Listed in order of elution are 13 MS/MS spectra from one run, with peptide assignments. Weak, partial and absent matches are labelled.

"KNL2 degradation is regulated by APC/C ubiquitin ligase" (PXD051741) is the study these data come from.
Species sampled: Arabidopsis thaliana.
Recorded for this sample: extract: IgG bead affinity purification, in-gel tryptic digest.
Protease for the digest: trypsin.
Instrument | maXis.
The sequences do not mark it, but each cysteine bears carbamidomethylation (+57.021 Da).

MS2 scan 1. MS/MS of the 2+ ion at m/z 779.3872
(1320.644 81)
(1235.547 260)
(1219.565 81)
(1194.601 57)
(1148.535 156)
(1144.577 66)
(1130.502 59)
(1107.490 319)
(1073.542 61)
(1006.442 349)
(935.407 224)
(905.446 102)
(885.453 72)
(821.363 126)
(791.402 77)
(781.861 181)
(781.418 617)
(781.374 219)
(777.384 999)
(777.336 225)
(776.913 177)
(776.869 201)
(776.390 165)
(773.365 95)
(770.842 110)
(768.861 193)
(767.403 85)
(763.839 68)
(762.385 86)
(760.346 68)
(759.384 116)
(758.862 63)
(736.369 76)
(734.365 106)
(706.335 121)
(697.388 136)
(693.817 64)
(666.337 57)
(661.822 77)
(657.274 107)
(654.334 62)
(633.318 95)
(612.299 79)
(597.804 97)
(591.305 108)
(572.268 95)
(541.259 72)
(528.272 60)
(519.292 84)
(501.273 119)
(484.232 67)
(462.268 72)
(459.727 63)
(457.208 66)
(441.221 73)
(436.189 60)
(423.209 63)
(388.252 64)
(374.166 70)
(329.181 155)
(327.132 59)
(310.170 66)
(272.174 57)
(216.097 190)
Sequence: NLDAASSSGHVMIQK, probability 0.90
Share of listed intensity explained: 6%
Cleavages seen: 6 of 14
Peak identities: 706.335 b14++, 572.268 b6+, 519.292 y4+, 1144.577 y11+, 388.252 y3+, 1073.542 y10+, 528.272 y10-H2O++

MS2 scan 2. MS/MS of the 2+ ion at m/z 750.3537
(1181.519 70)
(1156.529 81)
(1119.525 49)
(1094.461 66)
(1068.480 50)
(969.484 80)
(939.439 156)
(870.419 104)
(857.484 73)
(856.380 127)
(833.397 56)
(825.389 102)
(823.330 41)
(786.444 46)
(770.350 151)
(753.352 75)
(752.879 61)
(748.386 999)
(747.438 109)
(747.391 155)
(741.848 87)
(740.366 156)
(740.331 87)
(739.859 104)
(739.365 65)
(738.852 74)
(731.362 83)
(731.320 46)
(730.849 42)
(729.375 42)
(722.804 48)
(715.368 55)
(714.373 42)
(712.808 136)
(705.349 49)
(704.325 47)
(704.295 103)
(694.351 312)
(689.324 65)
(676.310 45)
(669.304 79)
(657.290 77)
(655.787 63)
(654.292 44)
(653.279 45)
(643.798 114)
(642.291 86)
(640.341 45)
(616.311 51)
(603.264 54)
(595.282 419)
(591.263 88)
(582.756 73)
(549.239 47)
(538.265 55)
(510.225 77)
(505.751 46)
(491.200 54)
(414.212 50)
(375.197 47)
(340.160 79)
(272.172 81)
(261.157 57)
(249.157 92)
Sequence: TIEGTNQVFSM[Oxidation]EK, probability 0.90
Share of listed intensity explained: 5%
Cleavages seen: 3 of 12
Peak identities: 741.848 prec-NH3++, 1156.529 y10+, 657.290 y5+, 510.225 y4+
Likely also present: YLTEHPDPNNENMVGYNNK (3+, m/z 750.34): 261.157 y2+, 375.197 y3+, 538.265 y4+, 595.282 y5+, 694.351 y6+, 825.389 y7+, 856.380 b7+, 939.439 y8+, 1068.480 y9+, 1181.519 b10+

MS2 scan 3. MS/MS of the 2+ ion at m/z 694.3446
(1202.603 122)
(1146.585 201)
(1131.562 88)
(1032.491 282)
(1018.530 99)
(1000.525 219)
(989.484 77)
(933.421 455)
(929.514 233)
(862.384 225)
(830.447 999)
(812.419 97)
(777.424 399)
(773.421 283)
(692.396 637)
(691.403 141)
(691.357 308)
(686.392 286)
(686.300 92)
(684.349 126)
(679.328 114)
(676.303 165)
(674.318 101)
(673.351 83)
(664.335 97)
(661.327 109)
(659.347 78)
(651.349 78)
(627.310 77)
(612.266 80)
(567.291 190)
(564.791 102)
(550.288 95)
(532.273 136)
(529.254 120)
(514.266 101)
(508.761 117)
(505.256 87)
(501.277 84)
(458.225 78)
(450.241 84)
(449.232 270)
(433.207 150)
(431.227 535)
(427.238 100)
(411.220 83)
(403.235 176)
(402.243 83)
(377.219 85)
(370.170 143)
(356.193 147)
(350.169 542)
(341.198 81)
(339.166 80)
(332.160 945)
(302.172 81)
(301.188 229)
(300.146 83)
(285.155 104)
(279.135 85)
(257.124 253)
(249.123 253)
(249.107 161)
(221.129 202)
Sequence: GQAVVAWCGGTPGK, probability 0.99
Share of listed intensity explained: 16%
Cleavages seen: 7 of 13
Peak identities: 933.421 y9+, 1032.491 y10+, 257.124 b3+, 301.188 y3+, 862.384 y8+, 676.303 y7+, 356.193 b4+, 1202.603 y12+, 1131.562 y11+, 339.166 b4-NH3+

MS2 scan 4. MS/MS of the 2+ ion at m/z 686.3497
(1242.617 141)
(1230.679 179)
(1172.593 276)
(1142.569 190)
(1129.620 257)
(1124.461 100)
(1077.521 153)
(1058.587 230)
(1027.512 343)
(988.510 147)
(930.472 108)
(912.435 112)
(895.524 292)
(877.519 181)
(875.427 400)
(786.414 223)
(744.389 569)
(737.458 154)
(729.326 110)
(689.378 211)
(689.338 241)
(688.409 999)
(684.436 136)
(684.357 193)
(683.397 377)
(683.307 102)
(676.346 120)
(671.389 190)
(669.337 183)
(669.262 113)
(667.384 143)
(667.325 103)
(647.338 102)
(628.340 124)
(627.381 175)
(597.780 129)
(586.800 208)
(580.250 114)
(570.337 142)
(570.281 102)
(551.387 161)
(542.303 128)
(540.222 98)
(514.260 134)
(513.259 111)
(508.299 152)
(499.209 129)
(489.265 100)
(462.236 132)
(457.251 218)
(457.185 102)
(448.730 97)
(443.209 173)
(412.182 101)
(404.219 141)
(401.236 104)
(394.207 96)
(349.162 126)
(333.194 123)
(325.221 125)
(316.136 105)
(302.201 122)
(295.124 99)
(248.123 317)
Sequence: QAPSIMPSAADGVK, probability 0.90
Share of listed intensity explained: 16%
Cleavages seen: 6 of 13
Peak identities: 744.389 y8+, 875.427 y9+, 1172.593 y12+, 586.800 y12++, 988.510 y10+, 647.338 y7+, 489.265 y5+

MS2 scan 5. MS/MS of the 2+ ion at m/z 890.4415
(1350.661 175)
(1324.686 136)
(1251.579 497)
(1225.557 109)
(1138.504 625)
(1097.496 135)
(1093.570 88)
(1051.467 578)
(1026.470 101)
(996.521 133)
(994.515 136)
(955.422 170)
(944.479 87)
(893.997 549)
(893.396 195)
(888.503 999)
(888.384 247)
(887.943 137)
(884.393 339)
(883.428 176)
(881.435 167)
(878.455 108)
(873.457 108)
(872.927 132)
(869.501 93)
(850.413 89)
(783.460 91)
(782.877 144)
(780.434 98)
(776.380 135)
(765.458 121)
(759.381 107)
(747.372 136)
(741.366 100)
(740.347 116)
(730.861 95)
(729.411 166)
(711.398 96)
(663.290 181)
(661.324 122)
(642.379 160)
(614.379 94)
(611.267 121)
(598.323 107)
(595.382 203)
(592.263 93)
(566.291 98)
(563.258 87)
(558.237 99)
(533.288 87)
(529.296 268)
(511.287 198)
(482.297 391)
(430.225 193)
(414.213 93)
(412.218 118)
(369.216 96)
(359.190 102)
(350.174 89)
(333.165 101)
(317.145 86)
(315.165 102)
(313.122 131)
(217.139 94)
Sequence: LTSGAVLSPSEASEEFR, probability 0.90
Share of listed intensity explained: 31%
Cleavages seen: 5 of 16
Peak identities: 1138.504 y10+, 1051.467 y9+, 1251.579 y11+, 529.296 b6+, 511.287 b6-H2O+, 430.225 b5+, 1350.661 y12+, 881.435 prec-H2O++, 729.411 b8+, 642.379 b7+, 412.218 b5-H2O+, 315.165 int. SGAV, 359.190 b4+, 711.398 b8-H2O+, 317.145 int. TSGA

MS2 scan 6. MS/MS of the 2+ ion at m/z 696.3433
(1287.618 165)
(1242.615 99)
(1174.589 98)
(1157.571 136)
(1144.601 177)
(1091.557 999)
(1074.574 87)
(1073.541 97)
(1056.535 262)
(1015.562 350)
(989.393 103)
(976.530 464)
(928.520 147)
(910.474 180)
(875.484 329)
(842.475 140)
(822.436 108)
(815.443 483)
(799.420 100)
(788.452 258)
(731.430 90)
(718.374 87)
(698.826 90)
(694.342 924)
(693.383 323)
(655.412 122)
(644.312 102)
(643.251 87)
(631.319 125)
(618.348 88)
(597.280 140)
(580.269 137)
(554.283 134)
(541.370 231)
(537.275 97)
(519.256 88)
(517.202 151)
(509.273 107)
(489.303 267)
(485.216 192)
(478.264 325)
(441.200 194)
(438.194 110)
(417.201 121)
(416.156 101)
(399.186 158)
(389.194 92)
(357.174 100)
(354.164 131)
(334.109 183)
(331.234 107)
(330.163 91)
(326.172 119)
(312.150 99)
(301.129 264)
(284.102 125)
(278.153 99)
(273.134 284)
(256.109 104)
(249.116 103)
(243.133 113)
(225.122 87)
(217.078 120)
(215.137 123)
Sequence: NWDTSGLEGTALK, probability 0.99
Share of listed intensity explained: 33%
Cleavages seen: 8 of 12
Peak identities: 1091.557 y11+, 976.530 y10+, 875.484 y9+, 273.134 a2+, 489.303 y5+, 301.129 b2+, 788.452 y8+, 517.202 b4+, 284.102 b2-NH3+, 331.234 y3+, 416.156 b3+, 357.174 int. GLEG, 537.275 y11-H2O++, 1073.541 y11-H2O+, 731.430 y7+, 618.348 y6+, 643.251 b6-H2O+

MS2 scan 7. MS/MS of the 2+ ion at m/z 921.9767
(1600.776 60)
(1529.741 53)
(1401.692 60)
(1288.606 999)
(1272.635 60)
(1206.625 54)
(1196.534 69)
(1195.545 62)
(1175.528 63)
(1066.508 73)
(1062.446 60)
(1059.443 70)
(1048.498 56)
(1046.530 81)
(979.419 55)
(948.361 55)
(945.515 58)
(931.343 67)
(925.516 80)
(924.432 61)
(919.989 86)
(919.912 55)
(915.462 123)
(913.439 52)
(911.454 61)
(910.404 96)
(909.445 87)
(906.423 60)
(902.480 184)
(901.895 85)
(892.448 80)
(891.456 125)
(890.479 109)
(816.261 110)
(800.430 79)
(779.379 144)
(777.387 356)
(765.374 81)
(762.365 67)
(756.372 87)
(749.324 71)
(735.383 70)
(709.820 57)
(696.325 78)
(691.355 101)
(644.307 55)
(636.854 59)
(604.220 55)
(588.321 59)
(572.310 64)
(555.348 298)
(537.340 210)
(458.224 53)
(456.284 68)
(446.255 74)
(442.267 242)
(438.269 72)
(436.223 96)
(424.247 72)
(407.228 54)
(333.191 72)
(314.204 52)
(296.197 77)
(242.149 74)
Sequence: VTIQLPEDEASLVDWK, probability 0.90
Share of listed intensity explained: 37%
Cleavages seen: 4 of 15
Peak identities: 1288.606 y11+, 555.348 b5+, 442.267 b4+, 537.340 b5-H2O+, 756.372 y13-H2O++, 765.374 y13++, 800.430 y7-H2O+, 296.197 b3-H2O+, 333.191 y2+, 456.284 int. TIQL, 1401.692 y12+, 1529.741 y13+, 314.204 b3+

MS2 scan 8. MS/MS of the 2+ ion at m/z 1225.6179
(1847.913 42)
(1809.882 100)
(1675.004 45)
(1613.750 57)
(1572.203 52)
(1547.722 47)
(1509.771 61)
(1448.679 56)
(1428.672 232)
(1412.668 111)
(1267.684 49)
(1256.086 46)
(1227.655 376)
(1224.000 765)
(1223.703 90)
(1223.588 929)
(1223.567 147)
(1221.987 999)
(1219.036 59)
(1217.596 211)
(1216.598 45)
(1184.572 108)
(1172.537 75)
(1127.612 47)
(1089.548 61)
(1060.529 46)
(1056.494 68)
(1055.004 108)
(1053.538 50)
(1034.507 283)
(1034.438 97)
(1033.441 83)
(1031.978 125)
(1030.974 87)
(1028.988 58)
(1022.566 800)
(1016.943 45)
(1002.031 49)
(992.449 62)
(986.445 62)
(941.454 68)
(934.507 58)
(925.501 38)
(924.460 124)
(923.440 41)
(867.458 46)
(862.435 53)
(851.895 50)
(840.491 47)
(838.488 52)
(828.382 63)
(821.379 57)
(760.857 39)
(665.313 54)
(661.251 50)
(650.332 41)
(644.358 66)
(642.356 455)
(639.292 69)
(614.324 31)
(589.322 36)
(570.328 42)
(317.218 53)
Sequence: LYTESAYLNEMLPSPVPEIQR, probability 0.90
Share of listed intensity explained: 23%
Cleavages seen: 7 of 20
Peak identities: 1022.566 y9+, 642.356 y5+, 1428.672 b12+, 941.454 b8+, 828.382 b7+, 1509.771 y13+, 665.313 b6+, 838.488 y7+, 1216.598 prec-H2O++, 923.440 b8-H2O+, 925.501 y8+

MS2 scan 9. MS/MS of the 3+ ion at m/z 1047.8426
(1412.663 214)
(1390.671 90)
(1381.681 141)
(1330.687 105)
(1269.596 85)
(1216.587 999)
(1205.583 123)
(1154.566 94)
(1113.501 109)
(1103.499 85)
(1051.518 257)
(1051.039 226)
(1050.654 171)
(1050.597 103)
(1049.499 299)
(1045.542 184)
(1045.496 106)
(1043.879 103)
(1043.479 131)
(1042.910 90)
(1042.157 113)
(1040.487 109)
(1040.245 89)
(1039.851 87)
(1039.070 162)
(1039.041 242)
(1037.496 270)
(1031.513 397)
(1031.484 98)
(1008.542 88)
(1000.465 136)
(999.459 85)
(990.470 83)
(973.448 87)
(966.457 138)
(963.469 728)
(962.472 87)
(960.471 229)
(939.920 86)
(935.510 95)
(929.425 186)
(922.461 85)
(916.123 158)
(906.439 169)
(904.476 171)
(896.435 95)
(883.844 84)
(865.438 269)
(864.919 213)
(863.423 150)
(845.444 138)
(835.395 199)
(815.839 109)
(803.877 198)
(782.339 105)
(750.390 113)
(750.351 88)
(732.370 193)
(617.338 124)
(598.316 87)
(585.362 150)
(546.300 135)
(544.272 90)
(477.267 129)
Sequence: ILSDTGM[Oxidation]TPGGGIPTPNWDALADIDAGGGVTR, probability 0.90
Share of listed intensity explained: 35%
Cleavages seen: 9 of 31
Peak identities: 1216.587 b13+, 963.469 y19++, 1031.513 y11+, 960.471 y10+, 835.395 b8+, 732.370 y8+, 906.439 y18-NH3++, 845.444 y9+, 546.300 y6+, 617.338 y7+, 1042.157 prec-NH3+++, 750.351 y15-NH3++, 1269.596 y26-NH3++, 1103.499 b12+

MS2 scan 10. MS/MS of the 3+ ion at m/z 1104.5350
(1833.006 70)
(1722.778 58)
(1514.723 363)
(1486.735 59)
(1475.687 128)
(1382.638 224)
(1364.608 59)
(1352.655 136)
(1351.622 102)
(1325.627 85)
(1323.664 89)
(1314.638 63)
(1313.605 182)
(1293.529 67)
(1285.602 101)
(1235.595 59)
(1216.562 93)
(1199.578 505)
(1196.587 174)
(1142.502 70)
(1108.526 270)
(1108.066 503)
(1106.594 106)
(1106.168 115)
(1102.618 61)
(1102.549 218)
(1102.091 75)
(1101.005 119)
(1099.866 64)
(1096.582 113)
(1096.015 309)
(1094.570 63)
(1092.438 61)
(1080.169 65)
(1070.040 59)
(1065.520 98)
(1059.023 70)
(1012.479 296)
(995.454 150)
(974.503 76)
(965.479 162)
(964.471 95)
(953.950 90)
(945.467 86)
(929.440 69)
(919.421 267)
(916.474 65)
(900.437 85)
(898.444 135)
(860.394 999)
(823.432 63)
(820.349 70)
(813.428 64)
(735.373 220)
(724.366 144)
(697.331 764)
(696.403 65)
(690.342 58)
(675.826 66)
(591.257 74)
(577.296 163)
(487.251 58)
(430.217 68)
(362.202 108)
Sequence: QEQM[Oxidation]SSIVSNLNLLEQVGEMNQVFSQSQK, probability 0.90
Share of listed intensity explained: 16%
Cleavages seen: 10 of 28
Peak identities: 919.421 b8+, 1382.638 y12+, 1196.587 y10+, 577.296 y5+, 724.366 y6+, 362.202 y3+, 1065.520 y9+, 1216.562 b11-NH3+, 1325.627 y11+, 820.349 b7+, 823.432 y7+, 1364.608 y12-H2O+

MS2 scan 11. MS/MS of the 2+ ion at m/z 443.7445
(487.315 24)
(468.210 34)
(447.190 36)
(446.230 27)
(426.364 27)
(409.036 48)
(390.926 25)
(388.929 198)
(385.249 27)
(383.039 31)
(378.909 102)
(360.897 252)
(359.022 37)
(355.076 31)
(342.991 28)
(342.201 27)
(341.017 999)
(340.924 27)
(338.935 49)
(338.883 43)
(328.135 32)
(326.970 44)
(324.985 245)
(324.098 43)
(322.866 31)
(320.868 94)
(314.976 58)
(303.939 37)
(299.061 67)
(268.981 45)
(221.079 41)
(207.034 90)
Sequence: IIDCLPR, probability 0.80
Peak identities: 342.201 b3+, 385.249 y3+

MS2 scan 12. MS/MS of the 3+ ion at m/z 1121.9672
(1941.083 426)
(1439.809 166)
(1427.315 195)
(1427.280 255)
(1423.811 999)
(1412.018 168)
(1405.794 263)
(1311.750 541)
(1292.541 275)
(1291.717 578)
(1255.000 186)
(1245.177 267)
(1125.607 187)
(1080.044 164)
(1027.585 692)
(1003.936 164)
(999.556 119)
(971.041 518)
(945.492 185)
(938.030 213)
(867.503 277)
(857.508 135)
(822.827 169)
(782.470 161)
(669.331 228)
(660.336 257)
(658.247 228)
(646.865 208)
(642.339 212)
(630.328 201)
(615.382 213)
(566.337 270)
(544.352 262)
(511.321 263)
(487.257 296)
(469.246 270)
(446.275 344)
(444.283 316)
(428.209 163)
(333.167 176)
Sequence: GQVLLATVNEATIIPFISGQLNNLELAVNLAK, probability 0.90
Share of listed intensity explained: 51%
Cleavages seen: 9 of 31
Peak identities: 1423.811 b14+, 1027.585 y19++, 1291.717 y24++, 1311.750 y12+, 971.041 y18++, 1941.083 y18+, 1405.794 b14-H2O+, 511.321 b5+, 544.352 y5+, 1427.280 y27++, 615.382 y6+, 630.328 int. PFISGQ, 1439.809 y13+, 782.470 b8+, 857.508 y8+

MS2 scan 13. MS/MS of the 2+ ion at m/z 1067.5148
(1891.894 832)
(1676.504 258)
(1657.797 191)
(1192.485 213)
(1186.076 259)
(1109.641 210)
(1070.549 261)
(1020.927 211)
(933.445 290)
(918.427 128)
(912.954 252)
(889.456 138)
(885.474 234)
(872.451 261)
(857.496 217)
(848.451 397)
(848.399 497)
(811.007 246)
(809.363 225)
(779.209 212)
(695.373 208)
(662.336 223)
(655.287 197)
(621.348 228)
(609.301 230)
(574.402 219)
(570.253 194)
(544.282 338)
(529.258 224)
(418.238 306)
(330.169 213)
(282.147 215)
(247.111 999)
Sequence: DTLFEELSYFLNGIEESK, probability 0.90
Share of listed intensity explained: 16%
Cleavages seen: 5 of 17
Peak identities: 848.399 b7+, 872.451 y8-NH3+, 662.336 y6+, 330.169 b3+, 1657.797 y14+, 889.456 y8+